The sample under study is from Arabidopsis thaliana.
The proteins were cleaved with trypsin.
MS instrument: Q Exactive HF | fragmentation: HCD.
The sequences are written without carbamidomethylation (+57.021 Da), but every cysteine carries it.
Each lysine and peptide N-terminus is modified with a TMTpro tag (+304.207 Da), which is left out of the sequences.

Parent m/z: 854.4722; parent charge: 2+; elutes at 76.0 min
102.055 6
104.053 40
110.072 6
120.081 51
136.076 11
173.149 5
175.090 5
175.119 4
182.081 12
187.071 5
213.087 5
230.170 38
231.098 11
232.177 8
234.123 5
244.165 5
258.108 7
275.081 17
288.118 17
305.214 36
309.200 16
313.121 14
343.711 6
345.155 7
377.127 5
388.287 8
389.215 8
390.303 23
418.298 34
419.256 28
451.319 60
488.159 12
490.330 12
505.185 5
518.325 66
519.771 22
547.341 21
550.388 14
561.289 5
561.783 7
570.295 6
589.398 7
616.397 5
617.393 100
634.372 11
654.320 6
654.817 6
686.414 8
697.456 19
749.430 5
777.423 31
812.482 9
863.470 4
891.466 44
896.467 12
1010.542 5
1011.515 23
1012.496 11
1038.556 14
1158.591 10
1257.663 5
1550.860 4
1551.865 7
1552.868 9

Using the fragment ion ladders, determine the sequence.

Taking the precursor at m/z 854.4722 with its charge of 2+, we get a neutral mass of 1706.930 Da.

The y-ion series, read from the C-terminus, with a start of 19.018 (water plus a proton):
y1 451.319: +432.301 = K(+304.21)
y2 550.388: +99.069 = V
y3 697.456: +147.068 = F
y4 812.482: +115.026 = D
The last y ion falls 895.46 short of MH+, which corresponds to an open gap

Reading from the N-terminal end, the b series starts at a proton (1.007):
b1 418.298: +417.291 = L/I with the terminal +304.21
b2 547.341: +129.043 = E
b3 634.372: +87.031 = S
b5 896.467: +262.095 = a gap (could be D + F, or M + M, in either order)

Reading, N- to C-terminus: LES[262.095 Da]DFVK (unresolved stretches are given as masses). L is written for L/I.

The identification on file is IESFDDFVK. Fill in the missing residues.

The gap of 262.095 is FD, calculated 262.095.
Total: 1706.938 Da calculated, 1706.930 Da from the precursor.

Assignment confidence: very strong, 99%
Annotation: y1 = 451.319; y2 = 550.388; y3 = 697.456; y4 = 812.482; b1 = 418.298; b2 = 547.341; b3 = 634.372; b5 = 896.467; a1 = 390.303; imm(E) = 102.055; imm(F) = 120.081; intact tag = 305.214